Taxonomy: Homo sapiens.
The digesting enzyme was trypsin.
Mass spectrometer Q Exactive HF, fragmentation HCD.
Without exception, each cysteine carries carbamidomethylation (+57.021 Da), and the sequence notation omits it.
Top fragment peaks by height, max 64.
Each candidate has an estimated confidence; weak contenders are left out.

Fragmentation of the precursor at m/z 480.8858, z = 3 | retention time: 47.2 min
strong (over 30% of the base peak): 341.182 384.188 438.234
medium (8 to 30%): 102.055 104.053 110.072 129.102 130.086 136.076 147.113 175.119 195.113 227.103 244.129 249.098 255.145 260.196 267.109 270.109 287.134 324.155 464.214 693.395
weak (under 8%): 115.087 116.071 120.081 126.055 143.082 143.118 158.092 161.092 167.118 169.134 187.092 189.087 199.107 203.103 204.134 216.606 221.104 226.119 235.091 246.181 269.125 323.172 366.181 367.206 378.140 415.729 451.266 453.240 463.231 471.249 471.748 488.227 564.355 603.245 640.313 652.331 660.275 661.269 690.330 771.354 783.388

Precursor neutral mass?
1439.636 Da. Working: subtract the proton mass 1.00728 from the m/z, then multiply by 3.

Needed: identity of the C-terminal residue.
Lysine, written K.

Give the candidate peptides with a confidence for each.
{"MRAEDGENYDIK": "99%"}

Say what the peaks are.
102.06 (immonium E), 104.05 (immonium M), 129.10 (y1-H2O), 130.09 (y1-NH3), 136.08 (immonium Y), 147.11 (y1), 260.20 (y2), 488.23 (b4), 652.33 (y5), 660.28 (b6)

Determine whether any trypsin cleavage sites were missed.
1, namely after R2.